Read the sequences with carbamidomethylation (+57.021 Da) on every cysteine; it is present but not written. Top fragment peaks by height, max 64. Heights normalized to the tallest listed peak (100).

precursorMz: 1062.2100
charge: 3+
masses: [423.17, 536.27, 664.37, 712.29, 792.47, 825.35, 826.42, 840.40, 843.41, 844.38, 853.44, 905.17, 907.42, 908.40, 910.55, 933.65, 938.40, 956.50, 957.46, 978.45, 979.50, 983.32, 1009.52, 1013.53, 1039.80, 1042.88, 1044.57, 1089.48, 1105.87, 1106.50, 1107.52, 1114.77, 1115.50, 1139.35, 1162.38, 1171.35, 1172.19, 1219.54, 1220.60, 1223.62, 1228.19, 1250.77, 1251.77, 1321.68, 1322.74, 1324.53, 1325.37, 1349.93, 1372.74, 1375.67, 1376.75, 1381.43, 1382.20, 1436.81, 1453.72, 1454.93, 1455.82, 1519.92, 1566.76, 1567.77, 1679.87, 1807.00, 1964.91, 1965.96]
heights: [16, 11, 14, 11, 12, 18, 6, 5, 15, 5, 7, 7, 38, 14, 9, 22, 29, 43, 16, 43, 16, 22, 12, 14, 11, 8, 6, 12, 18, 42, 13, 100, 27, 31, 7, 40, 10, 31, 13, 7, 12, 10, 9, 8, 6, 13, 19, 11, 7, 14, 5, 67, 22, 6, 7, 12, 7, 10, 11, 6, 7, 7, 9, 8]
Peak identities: y3+ at 423.17, y4+ at 536.27, y5+ at 664.37, y6+ at 792.47, y7+ at 907.42, y8+ at 978.45, y9+ at 1107.52, y10+ at 1220.60, y20++ at 1114.77, y21++ at 1171.35, y22++ at 1228.19, b8+ at 843.41, b9+ at 956.50, b10+ at 1013.53, b12+ at 1223.62, b14+ at 1453.72, b15+ at 1566.76, b16+ at 1679.87, b16++ at 840.40, b17++ at 905.17, b18++ at 933.65, b19+ at 1964.91, b19++ at 983.32, b20++ at 1039.80, b22++ at 1139.35, b25++ at 1325.37, b26++ at 1381.43, b28++ at 1519.92, y9-H2O+ at 1089.48, b7-H2O+ at 712.29, b8-H2O+ at 825.35, b9-H2O+ at 938.40, b26-H2O++ at 1372.74, b8-H2O+ iso1 at 826.42, b8+ iso1 at 844.38, y7+ iso1 at 908.40, b9+ iso1 at 957.46, y8+ iso1 at 979.50, b15+ iso1 at 1567.77, b19+ iso1 at 1965.96
Peptide call: ELGSVDEILGPLTEILEGVLQ[Deamidated]ADQQLM[Oxidation]EK
P(correct): 65%
Lower-ranked matches: ELGSVDEILGPLTEILEGVLQADQQLM[Oxidation]EK isolated at M+1 [15%]; ELGSVDEILGPLTEILEGVLQADQ[Deamidated]QLM[Oxidation]EK [5%]; other [15%]
Species: Homo sapiens

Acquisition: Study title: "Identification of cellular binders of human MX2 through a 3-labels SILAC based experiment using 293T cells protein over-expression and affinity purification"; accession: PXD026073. Species of origin: Homo sapiens. The study searches for cellular proteins that bind the interferon-induced antiviral protein MX2 in human 293T cells. Tagged MX2, MX1, the MX2 R11-13A mutant, GFP or GFP fused to the MX2 amino-terminal domain, or empty vector were over-expressed in cells labelled by 3-plex SILAC, affinity purified, pooled and compared by binding protein ratios. SILAC-labelled 293T cells transfected with tagged constructs; streptavidin affinity purification; pooled samples on SDS-PAGE, in-gel trypsin digestion; nanoLC C18 reversed phase, Orbitrap Velos Pro, data-dependent Top20 CID. The digesting enzyme was trypsin. For these measurements the instrument was LTQ Orbitrap Velos. Fragments were measured at unit resolution, so match them within 0.5 m/z.